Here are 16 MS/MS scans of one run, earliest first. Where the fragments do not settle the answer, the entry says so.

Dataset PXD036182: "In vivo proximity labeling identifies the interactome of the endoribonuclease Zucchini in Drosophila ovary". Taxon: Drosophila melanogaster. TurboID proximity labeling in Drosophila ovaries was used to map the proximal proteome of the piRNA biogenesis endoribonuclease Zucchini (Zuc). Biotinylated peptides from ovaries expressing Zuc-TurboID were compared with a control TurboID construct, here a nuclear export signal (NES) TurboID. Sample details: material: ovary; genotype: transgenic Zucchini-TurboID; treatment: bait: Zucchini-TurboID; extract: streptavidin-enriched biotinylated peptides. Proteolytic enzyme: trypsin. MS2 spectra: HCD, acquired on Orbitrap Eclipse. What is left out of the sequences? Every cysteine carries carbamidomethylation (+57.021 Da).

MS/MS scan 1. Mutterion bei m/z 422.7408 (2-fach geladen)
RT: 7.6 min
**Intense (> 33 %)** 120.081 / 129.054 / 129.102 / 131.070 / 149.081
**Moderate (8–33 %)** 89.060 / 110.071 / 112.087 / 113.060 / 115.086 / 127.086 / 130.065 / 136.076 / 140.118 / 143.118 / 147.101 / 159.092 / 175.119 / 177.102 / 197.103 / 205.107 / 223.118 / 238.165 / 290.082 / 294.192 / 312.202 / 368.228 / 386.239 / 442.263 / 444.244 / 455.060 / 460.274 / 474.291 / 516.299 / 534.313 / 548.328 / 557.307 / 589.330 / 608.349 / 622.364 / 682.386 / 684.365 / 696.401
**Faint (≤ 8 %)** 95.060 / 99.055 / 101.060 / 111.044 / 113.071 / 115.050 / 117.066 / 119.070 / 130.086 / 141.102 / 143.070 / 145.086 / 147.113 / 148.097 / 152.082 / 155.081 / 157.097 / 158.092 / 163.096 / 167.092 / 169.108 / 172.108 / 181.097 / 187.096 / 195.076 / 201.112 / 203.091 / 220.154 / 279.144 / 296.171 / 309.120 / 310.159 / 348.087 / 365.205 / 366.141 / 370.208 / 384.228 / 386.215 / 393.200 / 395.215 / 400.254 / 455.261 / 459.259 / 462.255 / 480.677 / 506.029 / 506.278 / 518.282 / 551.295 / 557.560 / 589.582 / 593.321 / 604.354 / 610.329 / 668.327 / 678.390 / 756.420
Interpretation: no reliable match
Observed mass: 843.467 Da

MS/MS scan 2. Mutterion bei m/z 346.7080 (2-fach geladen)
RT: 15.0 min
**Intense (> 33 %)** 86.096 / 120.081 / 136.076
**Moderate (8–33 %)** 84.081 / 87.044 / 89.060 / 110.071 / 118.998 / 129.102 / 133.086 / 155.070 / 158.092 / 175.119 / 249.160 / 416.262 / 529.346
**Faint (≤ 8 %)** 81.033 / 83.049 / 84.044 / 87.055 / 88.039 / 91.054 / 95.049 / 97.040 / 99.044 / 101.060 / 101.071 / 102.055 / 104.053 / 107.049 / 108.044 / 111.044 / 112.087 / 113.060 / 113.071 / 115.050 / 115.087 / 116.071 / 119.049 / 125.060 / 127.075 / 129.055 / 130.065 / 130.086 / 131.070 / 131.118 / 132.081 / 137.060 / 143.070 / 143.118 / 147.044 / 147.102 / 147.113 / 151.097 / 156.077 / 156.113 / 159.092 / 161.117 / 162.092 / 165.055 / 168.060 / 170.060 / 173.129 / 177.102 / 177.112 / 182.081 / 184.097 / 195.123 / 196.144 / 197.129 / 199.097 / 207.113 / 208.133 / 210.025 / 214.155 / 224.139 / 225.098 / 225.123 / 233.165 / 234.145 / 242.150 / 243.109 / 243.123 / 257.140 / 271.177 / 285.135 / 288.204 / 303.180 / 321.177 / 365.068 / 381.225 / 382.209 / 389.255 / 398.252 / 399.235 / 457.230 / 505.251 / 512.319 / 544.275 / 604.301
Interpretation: unassigned
Observed mass: 691.401 Da

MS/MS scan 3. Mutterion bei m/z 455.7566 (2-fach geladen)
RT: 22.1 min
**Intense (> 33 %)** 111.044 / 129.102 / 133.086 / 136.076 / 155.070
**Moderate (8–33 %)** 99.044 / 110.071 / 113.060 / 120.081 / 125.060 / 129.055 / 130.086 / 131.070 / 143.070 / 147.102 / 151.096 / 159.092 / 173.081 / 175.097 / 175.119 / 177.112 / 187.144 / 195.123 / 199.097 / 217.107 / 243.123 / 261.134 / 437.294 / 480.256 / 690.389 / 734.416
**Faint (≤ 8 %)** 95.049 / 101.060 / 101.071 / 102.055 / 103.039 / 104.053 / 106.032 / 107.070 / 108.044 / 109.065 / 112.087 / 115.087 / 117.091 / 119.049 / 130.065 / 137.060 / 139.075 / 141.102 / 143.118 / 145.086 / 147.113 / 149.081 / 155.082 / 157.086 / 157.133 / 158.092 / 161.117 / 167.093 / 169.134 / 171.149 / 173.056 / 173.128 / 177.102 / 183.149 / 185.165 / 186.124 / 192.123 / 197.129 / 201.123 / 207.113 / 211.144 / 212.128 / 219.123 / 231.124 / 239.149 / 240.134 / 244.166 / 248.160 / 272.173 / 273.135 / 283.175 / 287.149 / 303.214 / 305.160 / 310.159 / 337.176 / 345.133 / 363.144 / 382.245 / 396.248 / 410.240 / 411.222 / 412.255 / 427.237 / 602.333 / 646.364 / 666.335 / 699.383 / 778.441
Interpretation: unknown
Observed mass: 909.499 Da

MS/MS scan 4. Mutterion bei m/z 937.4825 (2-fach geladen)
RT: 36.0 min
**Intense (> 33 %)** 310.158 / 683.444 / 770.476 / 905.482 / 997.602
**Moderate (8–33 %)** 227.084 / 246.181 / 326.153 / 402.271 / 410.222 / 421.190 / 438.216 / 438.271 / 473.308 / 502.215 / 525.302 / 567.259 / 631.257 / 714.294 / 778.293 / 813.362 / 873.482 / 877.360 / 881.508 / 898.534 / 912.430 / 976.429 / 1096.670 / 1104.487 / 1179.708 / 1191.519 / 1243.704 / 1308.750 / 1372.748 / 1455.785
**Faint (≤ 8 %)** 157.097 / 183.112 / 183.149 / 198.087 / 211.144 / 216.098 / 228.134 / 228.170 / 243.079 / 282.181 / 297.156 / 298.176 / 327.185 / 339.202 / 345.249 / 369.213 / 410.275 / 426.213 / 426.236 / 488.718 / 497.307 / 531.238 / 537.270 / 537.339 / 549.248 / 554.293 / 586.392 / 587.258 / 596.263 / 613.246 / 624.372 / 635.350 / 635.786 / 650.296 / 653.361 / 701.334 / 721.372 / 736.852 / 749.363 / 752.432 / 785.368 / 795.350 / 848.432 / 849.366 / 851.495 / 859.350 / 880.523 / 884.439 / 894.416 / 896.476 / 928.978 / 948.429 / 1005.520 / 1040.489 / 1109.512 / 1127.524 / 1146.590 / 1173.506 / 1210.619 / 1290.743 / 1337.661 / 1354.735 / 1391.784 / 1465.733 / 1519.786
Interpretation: no confident match
Observed mass: 1872.950 Da

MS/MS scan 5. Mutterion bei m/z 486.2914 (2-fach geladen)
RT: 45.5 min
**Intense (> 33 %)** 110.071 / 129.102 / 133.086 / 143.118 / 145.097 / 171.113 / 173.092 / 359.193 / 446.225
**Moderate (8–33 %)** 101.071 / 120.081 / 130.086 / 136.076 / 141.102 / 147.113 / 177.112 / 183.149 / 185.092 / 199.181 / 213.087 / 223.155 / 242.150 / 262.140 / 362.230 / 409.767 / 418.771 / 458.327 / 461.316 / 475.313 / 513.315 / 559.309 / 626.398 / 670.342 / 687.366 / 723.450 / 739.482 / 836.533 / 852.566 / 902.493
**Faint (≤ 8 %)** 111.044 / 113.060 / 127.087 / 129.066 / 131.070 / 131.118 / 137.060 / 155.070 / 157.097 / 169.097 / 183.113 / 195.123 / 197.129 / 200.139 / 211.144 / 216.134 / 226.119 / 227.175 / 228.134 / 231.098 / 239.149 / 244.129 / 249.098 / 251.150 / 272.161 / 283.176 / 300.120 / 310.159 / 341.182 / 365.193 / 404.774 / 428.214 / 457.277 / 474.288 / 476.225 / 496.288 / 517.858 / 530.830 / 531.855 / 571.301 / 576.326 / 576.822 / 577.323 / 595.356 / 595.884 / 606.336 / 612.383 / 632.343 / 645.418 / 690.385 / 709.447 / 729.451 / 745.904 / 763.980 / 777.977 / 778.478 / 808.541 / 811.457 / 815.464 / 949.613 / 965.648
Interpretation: unidentified
Observed mass: 970.568 Da

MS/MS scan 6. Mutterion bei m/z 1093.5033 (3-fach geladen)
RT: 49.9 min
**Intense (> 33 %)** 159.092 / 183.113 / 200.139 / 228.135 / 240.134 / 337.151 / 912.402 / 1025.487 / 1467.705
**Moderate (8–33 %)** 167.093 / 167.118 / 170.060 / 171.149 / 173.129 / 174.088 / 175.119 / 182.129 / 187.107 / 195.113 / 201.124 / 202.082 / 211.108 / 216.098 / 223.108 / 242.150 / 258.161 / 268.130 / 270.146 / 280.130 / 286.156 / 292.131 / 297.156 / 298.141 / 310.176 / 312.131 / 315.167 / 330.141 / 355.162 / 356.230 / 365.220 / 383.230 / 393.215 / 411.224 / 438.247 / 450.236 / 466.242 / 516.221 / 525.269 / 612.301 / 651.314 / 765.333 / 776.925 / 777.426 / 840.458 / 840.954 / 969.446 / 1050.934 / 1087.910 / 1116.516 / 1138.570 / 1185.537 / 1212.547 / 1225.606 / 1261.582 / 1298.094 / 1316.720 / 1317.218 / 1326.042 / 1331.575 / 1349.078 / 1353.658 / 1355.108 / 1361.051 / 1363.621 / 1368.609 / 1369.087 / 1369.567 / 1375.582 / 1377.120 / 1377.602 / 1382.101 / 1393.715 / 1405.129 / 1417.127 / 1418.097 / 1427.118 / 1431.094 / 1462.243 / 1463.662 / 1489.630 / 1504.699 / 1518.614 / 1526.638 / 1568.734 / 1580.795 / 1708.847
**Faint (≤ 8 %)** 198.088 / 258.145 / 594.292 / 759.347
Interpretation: no reliable match
Observed mass: 3277.488 Da

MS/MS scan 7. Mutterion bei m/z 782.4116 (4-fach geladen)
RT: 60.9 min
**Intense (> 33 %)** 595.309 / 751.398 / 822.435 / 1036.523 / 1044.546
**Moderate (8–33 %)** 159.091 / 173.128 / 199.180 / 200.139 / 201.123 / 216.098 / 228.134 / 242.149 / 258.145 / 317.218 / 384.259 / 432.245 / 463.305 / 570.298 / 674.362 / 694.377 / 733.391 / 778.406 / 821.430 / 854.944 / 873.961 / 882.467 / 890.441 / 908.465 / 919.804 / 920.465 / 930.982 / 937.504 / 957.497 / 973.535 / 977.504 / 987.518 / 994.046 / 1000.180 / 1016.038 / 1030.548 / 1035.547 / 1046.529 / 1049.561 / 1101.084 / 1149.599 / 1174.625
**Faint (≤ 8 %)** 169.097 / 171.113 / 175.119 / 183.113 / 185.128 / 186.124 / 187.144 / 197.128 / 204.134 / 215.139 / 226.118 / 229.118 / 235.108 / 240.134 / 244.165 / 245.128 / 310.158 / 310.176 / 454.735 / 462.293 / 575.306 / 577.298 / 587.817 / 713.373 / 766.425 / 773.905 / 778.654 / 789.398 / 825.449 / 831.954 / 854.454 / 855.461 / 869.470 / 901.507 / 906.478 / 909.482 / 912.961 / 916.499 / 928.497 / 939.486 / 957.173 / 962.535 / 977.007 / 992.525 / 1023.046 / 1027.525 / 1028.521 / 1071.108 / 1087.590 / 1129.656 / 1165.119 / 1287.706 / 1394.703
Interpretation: KELAAVRTVCSHIENMIKGVTFGFQYK [probable]
Precursor mass error: +0.6 ppm | Share of listed intensity explained: 16% | Observed mass: 3125.617 Da
Annotation: 240.134 = b2-H2O, 258.145 = b2, 310.176 = y2, 570.298 = b15+++, 587.817 = y10++, 694.377 = b18+++, 713.373 = b19+++, 789.398 = y6, 854.944 = b15++, 890.441 = y7, 920.465 = b16++, 957.173 = y25+++, 977.007 = b17++, 977.504 = b17++ isotope, 1000.180 = y26+++, 1028.521 = y9-H2O, 1046.529 = y9, 1174.625 = y10, 1287.706 = y11

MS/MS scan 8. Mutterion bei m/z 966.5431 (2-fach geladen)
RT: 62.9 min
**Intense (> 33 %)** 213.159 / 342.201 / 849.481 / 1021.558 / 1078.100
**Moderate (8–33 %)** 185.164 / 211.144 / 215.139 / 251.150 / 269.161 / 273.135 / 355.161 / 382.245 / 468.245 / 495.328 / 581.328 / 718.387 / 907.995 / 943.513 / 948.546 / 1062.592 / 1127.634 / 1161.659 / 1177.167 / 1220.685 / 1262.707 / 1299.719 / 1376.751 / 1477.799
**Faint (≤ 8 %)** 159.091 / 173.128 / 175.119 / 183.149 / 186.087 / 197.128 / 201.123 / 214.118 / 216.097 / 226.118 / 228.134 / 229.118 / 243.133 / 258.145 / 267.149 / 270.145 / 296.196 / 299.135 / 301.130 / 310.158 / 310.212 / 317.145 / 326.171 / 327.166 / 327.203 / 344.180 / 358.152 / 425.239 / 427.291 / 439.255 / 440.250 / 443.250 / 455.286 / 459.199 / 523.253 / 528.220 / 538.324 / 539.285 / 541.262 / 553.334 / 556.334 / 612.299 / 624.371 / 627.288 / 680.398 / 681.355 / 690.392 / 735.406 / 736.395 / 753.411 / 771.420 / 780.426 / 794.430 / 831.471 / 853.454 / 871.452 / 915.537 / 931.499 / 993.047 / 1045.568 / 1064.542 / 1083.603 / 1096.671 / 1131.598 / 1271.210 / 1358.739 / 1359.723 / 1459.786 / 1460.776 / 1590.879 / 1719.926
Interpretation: unidentified
Observed mass: 1931.072 Da

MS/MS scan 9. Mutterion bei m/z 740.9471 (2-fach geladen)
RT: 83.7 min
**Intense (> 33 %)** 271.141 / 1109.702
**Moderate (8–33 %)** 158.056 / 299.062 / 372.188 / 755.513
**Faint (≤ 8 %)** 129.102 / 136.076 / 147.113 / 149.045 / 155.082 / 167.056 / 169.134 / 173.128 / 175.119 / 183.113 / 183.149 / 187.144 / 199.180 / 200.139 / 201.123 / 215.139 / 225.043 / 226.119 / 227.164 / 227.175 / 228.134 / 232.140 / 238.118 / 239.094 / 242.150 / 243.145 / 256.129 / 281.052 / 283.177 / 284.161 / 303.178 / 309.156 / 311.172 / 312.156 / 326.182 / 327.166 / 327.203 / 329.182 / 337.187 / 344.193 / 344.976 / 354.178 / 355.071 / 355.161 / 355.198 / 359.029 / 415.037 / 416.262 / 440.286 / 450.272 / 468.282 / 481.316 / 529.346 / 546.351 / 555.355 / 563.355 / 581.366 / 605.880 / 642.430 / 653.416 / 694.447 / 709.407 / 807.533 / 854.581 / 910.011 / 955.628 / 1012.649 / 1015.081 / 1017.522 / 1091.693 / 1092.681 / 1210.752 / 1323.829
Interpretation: no peptide assigned
Observed mass: 1479.880 Da

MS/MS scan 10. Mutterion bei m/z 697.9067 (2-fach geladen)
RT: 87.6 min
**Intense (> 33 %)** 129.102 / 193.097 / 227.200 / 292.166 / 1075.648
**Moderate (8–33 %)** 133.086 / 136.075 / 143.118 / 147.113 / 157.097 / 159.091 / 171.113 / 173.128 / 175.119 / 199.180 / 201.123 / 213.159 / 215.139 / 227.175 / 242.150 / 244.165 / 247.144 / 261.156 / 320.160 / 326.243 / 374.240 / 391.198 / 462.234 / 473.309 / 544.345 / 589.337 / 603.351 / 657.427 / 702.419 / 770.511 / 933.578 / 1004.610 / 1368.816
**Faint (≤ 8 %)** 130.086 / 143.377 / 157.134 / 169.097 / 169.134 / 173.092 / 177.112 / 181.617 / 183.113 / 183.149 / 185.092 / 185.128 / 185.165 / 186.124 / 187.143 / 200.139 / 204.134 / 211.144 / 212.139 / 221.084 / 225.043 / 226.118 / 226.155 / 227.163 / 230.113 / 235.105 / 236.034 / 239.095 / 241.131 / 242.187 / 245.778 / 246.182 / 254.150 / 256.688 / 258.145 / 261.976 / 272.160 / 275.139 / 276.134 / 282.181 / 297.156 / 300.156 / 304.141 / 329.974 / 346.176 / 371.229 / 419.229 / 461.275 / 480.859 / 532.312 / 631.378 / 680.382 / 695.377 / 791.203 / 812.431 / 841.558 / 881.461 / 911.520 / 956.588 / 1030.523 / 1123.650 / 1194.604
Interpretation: no reliable match
Observed mass: 1393.799 Da

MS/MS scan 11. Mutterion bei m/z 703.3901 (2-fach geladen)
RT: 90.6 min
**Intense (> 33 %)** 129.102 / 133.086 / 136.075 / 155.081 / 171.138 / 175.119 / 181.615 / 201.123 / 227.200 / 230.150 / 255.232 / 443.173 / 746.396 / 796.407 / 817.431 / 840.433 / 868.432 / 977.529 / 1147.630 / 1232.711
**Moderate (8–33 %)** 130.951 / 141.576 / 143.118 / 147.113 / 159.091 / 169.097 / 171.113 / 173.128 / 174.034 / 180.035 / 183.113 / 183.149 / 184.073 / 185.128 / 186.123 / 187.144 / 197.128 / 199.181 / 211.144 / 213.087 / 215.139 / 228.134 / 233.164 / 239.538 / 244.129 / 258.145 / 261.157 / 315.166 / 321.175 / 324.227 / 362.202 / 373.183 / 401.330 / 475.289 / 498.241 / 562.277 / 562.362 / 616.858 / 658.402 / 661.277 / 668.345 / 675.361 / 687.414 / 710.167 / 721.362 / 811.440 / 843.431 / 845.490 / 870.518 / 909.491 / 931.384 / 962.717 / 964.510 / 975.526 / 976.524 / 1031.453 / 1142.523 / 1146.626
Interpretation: no reliable match
Observed mass: 1404.766 Da

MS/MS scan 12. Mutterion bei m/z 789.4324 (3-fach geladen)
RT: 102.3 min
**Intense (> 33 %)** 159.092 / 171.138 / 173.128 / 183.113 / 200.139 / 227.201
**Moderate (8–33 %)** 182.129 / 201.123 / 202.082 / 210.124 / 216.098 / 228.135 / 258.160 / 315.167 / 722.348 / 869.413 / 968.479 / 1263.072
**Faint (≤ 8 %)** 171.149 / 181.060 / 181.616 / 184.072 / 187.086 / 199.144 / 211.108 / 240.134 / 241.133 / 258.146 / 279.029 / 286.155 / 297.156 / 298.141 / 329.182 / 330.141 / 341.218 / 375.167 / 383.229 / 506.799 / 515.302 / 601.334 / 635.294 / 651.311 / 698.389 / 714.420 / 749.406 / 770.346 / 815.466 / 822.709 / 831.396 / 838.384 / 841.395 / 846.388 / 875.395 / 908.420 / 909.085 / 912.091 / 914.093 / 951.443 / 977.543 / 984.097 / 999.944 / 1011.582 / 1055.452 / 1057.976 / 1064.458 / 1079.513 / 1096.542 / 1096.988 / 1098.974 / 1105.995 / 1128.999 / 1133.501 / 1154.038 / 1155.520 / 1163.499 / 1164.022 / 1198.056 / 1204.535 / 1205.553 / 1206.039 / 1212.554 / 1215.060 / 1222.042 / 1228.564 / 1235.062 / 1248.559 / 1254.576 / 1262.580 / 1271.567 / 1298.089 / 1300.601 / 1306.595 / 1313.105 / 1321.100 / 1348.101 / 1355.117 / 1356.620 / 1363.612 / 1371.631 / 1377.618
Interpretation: AAPYNLLLTLTVQVFAQNDFK [possible]
Observed mass: 2365.275 Da
Annotation: 240.134 = b3, 651.311 = y5, 722.348 = y6, 869.413 = y7, 951.443 = y8-NH3, 968.479 = y8, 1079.513 = y9-NH3, 1096.542 = y9

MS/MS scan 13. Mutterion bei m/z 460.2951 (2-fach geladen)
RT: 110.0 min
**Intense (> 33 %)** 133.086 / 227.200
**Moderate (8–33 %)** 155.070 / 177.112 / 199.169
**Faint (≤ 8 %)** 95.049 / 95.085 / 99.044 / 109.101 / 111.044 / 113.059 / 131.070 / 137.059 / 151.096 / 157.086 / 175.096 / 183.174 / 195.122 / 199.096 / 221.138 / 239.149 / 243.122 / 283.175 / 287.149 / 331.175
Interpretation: unassigned
Observed mass: 918.576 Da

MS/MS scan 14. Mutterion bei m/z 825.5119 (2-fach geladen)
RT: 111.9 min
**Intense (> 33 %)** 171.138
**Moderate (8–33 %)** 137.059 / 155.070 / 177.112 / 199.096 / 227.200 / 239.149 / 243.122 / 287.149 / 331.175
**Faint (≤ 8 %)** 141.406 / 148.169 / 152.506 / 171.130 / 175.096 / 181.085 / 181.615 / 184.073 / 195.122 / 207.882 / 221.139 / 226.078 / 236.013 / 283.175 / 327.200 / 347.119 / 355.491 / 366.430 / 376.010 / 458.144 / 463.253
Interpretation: none found
Observed mass: 1649.009 Da

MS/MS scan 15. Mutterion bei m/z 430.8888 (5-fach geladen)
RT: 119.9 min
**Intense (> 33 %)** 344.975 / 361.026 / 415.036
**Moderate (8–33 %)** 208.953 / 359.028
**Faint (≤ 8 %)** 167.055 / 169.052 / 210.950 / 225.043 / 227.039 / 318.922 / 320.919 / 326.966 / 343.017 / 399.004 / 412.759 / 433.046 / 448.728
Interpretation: no confident match
Observed mass: 2149.408 Da

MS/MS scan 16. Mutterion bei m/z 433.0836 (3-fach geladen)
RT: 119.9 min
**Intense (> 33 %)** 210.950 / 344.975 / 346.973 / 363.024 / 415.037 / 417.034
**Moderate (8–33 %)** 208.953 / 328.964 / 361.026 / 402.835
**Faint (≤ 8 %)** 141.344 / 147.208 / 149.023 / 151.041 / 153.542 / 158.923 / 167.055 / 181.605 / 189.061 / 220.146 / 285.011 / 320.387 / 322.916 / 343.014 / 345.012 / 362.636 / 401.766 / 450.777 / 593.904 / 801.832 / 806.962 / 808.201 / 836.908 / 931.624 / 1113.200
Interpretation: none found
Observed mass: 1296.229 Da